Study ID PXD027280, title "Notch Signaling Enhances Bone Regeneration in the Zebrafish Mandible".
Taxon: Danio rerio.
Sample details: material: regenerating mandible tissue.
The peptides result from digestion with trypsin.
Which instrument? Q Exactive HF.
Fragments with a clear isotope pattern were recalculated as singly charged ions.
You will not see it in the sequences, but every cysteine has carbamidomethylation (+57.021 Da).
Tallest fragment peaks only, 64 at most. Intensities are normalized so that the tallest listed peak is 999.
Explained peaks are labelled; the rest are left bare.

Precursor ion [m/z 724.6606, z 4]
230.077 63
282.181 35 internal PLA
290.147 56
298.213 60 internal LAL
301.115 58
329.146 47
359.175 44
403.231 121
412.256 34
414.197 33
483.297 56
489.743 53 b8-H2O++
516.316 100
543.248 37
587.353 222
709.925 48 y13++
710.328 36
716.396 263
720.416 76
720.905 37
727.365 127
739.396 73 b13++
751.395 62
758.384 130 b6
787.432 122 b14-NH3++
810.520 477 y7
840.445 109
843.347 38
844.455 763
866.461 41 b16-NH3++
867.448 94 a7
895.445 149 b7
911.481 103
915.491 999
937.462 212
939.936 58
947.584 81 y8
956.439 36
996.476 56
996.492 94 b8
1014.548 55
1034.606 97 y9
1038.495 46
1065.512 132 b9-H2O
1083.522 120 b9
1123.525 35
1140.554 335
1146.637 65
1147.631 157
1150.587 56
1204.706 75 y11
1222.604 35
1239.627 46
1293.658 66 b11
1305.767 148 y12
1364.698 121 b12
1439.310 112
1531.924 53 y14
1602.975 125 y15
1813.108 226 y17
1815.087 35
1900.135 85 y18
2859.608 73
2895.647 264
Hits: {"FRPIEDHTSPLALITGLSHPLAQLIR": 0.90}
Molecular formula: C132H215N37O36; Precursor mass error: +0.1 ppm; Explained intensity: 34%; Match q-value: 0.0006; Protein: Apolipoprotein B-100 (apobb.2, A0A8M1RMK1); Position in protein: 181-206; Organism: Danio rerio; Neutral mass: 2894.613 Da; Residues whose order the peaks leave open: F1-D6, P10-L11, G16-L17, P20-R26